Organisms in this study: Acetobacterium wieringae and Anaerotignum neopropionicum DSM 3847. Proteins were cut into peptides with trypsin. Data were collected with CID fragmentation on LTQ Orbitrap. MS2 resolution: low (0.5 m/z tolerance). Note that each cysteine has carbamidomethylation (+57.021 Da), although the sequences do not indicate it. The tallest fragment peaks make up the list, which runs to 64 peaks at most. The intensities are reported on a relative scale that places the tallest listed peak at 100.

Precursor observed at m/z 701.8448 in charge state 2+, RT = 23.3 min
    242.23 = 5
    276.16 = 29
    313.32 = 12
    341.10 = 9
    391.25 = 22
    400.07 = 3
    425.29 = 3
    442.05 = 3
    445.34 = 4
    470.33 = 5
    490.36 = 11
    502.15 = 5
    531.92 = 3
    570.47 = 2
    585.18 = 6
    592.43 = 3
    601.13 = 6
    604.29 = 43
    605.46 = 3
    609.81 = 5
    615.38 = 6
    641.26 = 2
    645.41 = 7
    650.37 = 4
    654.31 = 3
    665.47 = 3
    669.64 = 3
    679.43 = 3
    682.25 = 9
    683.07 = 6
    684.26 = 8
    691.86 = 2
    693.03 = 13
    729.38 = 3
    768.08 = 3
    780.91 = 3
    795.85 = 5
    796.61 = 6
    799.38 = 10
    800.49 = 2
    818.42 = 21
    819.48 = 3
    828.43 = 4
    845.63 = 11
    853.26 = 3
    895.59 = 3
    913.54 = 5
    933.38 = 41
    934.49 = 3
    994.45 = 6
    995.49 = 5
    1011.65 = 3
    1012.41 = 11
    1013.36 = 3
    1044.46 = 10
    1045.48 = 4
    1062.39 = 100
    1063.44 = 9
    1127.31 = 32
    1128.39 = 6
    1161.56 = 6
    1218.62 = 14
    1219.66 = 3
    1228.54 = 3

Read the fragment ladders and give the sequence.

Charge 2+ and m/z 701.8448 put the neutral mass of the precursor at 1401.675 Da.

Starting from water plus a proton (19.018), the y series reads from the C-terminus:
y2 276.16: +257.14 = perhaps A + W, or C(+57.02) + P, or E + K/Q, or R + T (order unknown)
y3 391.25: +115.09 = D
y4 490.36: +99.11 = V
y5 604.29: +113.93 = N
y7 818.42: +214.13 = perhaps D + V, or L/I + T (order unknown)
y8 933.38: +114.96 = D
y9 1062.39: +129.01 = E
y10 1161.56: +99.17 = V
y11 1218.62: +57.06 = G
How far from the last y ion to MH+? 184.06 = perhaps A + L/I, or P + S (order unknown)

b ions in order from the N-terminus, measured from a proton (1.007):
b(n) 242.23: +241.22 = perhaps K/Q + L/I (order unknown)
b(n) 341.10: +98.87 = V
b(n) 470.33: +129.23 = E
b(n) 585.18: +114.85 = D
b(n) 799.38: +214.20 = perhaps D + V, or L/I + T (order unknown)
b(n) 913.54: +114.16 = N
b(n) 1012.41: +98.87 = V
b(n) 1127.31: +114.90 = D
b(n) 1228.54: +101.23 = T
Remainder from the last b ion to MH+ minus water: 156.13 = R

Result: [184.06 Da]GVED[214.20 Da]NVDTR, incomplete where a mass is shown.

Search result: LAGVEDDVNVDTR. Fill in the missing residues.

LA weighs 184.121, for the gap of 184.06.
DV weighs 214.095, for the gap of 214.20.
The whole peptide comes to 1401.674 Da, against 1401.675 measured.

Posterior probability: 99%
Ions assigned: y2 = 276.16, y3 = 391.25, y4 = 490.36, y5 = 604.29, y7 = 818.42, y8 = 933.38, y9 = 1062.39, y9++ = 531.92, y10 = 1161.56, y11 = 1218.62, y11++ = 609.81, y12++ = 645.41, b3 = 242.23, b4 = 341.10, b5 = 470.33, b6 = 585.18, b8 = 799.38, b9 = 913.54, b10 = 1012.41, b11 = 1127.31, b12 = 1228.54, y9-H2O = 1044.46, b7-H2O = 682.25, b10-H2O = 994.45, a4 = 313.32, parent-H2O++ = 693.03, y5 isotope = 605.46, y7 isotope = 819.48, y8 isotope = 934.49, b10 isotope = 1013.36, y9 isotope = 1063.44, b11 isotope = 1128.39, y11 isotope = 1219.66